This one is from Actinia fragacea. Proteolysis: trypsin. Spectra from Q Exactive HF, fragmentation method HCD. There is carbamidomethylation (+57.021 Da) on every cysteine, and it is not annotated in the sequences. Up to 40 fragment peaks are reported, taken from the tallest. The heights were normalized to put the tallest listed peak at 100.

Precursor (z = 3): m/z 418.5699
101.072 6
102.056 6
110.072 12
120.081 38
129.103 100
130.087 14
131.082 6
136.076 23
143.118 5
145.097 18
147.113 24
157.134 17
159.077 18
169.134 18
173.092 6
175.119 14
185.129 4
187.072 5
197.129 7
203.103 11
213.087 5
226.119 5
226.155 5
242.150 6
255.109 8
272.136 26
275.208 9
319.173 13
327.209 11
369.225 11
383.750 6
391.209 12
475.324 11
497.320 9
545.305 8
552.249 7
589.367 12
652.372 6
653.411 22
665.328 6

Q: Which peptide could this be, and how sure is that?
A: FKM[Oxidation]EINSLKK, 0.99

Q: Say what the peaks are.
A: 102.06 is E immonium, 120.08 is F immonium, 129.10 is y1-H2O, 130.09 is y1-NH3, 147.11 is y1, 203.10 is b3-H2O++, 275.21 is y2, 475.32 is y4, 545.31 is y9-NH3++, 552.25 is b4, 589.37 is y5, 665.33 is b5